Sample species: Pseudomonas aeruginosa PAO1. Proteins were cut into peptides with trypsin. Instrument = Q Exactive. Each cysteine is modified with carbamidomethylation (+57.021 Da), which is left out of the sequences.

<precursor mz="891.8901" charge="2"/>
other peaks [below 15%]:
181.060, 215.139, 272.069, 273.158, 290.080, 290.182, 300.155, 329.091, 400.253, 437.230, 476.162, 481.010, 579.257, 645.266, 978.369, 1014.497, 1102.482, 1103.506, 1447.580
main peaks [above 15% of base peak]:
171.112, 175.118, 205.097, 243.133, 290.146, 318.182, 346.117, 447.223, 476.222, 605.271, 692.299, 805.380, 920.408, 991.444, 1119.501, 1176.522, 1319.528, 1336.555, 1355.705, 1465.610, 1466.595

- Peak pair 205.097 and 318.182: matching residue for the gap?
  The match is leucine or isoleucine (L/I): gap 113.085, residue mass 113.084.

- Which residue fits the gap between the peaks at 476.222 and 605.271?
  A residue mass of 129.043, that of glutamate (E), matches the observed gap of 129.049.

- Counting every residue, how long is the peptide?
  Its length is 15 residues.

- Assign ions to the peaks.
  175.118 is y1 +R | 290.146 is y2 +D | 476.222 is y3 +W | 605.271 is y4 +E | 692.299 is y5 +S | 805.380 is y6 +L | 920.408 is y7 +D | 991.444 is y8 +A | 1119.501 is y9 +Q | 1176.522 is y10 +G | 1336.555 is y11 +C | 1465.610 is y12 +E | 205.097 is b2 +FG | 318.182 is b3 +L | 447.223 is b4 +E | 1102.482 is y9-NH3 | 1319.528 is y11-NH3 | 1447.580 is y12-H2O | 290.182 is a3 | 171.112 is internal GL | 215.139 is internal LE-CO | 243.133 is internal LE | 272.069 is internal EC-H2O | 290.080 is internal EC | 300.155 is internal GLE | 346.117 is internal CGQ

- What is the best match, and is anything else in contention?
  FGLECGQADLSEWDR
Certainty: almost certain
Other contenders: none found

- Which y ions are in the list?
  y1, y2, y3, y4, y5, y6, y7, y8, y9, y10, y11 and y12.